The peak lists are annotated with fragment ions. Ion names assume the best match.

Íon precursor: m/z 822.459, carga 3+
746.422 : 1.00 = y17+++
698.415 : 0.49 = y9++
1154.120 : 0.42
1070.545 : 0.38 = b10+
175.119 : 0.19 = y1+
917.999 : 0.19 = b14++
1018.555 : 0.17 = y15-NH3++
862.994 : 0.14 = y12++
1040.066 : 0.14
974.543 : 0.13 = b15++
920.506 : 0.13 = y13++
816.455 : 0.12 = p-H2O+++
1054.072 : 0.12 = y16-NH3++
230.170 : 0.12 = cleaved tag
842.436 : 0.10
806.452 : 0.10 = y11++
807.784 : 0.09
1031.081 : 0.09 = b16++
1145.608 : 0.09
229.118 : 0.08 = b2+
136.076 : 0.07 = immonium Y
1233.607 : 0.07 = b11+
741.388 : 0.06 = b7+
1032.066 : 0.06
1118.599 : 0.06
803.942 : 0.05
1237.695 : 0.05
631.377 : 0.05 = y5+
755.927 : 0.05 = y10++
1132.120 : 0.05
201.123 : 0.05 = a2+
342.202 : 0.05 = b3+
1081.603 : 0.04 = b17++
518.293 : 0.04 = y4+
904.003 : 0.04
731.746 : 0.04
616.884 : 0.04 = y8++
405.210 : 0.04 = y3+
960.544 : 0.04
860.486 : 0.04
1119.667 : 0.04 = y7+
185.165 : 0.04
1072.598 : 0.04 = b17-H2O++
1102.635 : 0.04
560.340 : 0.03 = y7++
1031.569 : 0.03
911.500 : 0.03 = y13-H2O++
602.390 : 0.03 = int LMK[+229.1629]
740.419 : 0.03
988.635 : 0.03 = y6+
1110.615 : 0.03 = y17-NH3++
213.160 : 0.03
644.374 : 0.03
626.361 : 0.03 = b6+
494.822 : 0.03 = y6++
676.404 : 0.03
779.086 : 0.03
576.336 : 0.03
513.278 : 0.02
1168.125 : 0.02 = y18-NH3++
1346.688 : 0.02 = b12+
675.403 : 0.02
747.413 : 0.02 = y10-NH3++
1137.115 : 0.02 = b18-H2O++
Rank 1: LDLAGRDLTDYLMK[+229.1629]ILTER
Est. probability: 0.99
Other candidates: -
Mods: a TMT 6/10/11-plex tag on K14; Formula: C106[13C]4H186N27[15N]O33S; Explained intensity: 73%; Stretches of unproven order: L1-D2, A4-R6

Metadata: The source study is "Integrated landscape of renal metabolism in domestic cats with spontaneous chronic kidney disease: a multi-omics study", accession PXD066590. The sample material stems from Felis catus. The sample: material: kidney medulla. Proteolysis was carried out with trypsin. Data acquired on Orbitrap Fusion Lumos.